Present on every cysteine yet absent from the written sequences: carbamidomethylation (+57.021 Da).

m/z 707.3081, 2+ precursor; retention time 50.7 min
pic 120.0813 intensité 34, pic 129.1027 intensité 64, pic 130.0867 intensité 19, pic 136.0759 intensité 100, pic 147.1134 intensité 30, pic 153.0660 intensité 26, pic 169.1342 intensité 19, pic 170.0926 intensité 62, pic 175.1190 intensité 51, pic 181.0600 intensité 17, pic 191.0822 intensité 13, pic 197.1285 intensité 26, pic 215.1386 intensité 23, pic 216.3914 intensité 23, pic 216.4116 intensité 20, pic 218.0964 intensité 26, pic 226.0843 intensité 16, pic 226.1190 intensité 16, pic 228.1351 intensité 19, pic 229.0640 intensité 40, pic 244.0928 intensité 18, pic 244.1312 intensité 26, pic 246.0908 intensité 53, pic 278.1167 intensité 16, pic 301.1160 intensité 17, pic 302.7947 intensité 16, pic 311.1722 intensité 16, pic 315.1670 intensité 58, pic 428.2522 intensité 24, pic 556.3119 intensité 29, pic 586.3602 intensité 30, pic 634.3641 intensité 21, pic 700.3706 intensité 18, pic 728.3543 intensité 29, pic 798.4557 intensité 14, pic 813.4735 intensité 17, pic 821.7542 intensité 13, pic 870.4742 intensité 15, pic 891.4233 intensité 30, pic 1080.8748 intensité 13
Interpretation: NMNYYGDGAIAN(-nh3)K (confidence 75%); other (confidence 25%)
Fragment matches: 147.11 y_1, 244.13 y_2, 315.17 y_3, 428.25 y_4, 556.31 y_6, 728.35 y_8, 891.42 y_9, 246.09 b_2, 129.10 y_1-H2O, 130.09 y_1-NH3, 226.12 y_2-H2O, 229.06 b_2-NH3, 218.10 a_2, 244.09 int DGA, 278.12 int NY, 301.12 int GDGA, 136.08 imm. Y

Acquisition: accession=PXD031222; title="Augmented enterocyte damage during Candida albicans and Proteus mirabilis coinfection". Organisms in this study: Candida albicans and Proteus mirabilis HI4320. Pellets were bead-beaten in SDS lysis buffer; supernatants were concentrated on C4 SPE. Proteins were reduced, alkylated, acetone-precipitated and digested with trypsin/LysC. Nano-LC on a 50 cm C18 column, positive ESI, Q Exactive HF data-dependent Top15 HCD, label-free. For digestion, trypsin was used. Mass spectrometer: Q Exactive HF.